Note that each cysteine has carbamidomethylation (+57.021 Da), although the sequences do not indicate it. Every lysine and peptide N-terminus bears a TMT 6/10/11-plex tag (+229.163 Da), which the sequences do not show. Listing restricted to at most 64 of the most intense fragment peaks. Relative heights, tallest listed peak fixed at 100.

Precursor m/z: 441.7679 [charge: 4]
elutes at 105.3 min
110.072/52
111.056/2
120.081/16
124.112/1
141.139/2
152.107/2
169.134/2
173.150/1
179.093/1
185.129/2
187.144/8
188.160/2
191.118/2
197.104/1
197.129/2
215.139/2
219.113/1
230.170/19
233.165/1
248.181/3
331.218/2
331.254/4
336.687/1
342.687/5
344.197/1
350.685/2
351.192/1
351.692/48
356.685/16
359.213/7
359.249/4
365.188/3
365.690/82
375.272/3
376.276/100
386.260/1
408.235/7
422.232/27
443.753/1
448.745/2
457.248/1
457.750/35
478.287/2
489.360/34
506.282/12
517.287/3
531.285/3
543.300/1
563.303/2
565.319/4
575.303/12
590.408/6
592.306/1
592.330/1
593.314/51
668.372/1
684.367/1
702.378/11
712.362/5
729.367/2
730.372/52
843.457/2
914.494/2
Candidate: EFSHIAFLTIK (confident, 99%)
PTMs: only the fixed ones; Elemental formula: C79[13C]8H136N16[15N]2O20; Calculated mass: 1763.0387 Da; Precursor mass error: +2.1 ppm; Cleavages seen: 10 of 10; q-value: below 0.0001; Neutral mass: 1763.042 Da
Assigned peaks: 110.072 (imm. H), 120.081 (imm. F), 185.129 (internal IA), 187.144 (internal LT-28), 191.118 (internal AF-28), 197.129 (internal LT-18), 215.139 (internal LT), 219.113 (internal AF), 230.170 (whole tag), 331.218 (a1), 356.685 (b4-18^2+), 359.213 (b1), 359.249 (y1-17), 365.690 (b4^2+), 376.276 (y1), 422.232 (b5^2+), 448.745 (b6-18^2+), 457.750 (b6^2+), 478.287 (a2), 489.360 (y2), 506.282 (b2), 531.285 (b7^2+), 565.319 (a3), 575.303 (b3-18), 590.408 (y3), 593.314 (b3), 702.378 (a4), 712.362 (b4-18), 730.372 (b4), 843.457 (b5), 914.494 (b6)

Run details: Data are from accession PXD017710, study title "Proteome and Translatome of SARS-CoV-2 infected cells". In terms of species, the sample is from Homo sapiens. Sample details: run type: fraction series; material: cells; fraction: 7. Digestion enzyme: trypsin. These are HCD spectra acquired on Q Exactive HF.